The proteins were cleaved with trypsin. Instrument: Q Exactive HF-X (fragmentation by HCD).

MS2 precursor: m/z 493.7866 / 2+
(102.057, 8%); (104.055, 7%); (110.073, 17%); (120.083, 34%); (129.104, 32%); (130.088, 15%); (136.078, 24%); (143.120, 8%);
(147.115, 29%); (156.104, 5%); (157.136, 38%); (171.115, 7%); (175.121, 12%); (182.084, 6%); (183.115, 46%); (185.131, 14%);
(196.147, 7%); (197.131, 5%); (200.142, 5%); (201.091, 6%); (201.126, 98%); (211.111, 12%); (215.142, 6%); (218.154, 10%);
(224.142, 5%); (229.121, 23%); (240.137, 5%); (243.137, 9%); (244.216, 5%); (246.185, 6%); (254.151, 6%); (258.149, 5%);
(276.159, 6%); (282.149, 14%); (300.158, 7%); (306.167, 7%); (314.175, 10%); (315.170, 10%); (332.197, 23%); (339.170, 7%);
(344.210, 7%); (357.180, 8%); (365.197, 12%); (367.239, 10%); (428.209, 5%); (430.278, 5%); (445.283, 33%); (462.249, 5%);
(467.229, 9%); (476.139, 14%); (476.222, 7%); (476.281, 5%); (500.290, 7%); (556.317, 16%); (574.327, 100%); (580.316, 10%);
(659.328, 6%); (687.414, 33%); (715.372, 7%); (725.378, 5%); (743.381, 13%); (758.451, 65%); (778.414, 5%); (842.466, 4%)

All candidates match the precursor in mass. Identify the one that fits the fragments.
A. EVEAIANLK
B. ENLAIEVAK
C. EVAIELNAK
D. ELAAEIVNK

EVAIELNAK, labeled C.

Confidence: 99%
Annotation:
ion	m/z
y5	574.33
a2	201.13
y7	758.45
int. AI-CO	157.14
y4	445.28
y6	687.41
y1-H2O	129.10
y1	147.12
y3	332.20
b2	229.12
y5-H2O	556.32
y1-NH3	130.09
b3-H2O	282.15
int. AI	185.13
b2-H2O	211.11
y2	218.15
int. AIE	314.18
y3-NH3	315.17
int. IE	243.14
a1	102.06
int. VA-CO	143.12
int. ELN	357.18
b3	300.16
int. VA	171.12
y6^2+	344.21
int. ELN-H2O	339.17
int. IE-CO	215.14
y2-H2O	200.14